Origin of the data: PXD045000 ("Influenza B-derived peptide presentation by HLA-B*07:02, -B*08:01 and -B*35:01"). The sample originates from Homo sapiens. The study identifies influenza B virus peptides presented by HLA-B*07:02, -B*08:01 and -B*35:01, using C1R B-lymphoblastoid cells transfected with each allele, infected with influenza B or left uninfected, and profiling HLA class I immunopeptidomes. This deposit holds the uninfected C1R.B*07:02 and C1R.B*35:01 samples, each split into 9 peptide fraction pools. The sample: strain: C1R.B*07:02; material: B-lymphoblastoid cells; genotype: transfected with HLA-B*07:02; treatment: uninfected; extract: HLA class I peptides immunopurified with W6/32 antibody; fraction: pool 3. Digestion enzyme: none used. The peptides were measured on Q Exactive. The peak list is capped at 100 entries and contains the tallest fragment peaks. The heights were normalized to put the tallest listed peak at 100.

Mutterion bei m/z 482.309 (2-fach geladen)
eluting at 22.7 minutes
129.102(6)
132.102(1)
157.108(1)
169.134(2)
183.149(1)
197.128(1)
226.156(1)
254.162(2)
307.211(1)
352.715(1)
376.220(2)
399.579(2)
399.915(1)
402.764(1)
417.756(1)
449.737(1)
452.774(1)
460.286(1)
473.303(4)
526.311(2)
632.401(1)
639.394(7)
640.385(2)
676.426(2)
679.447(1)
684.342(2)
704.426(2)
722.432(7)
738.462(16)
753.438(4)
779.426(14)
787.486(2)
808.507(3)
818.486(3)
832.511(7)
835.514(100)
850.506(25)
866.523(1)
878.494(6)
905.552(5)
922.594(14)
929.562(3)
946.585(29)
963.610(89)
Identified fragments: 132.102 -> y1 +L | 526.311 -> y4 +RTH | 639.394 -> y5 +L | 738.462 -> y6 +V | 835.514 -> y7 +P | 226.156 -> b2 +KP | 832.511 -> b7 | 818.486 -> y7-NH3 | 307.211 -> b3-H2O | 473.303 -> parent-H2O²⁺ | 963.610 -> parent
Top candidate: KPVLRTHL
Est. probability: 0.99
Chemical formula: C44H78N14O10; Monoisotopic mass: 962.6025 Da; Bonds covered: 5 of 7; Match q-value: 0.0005; Protein: Diacylglycerol kinase eta (DGKH, Q86XP1); Position in protein: 969-976; Taxon: Homo sapiens; Measured neutral mass: 962.603 Da; Order taken from the database: R5-H7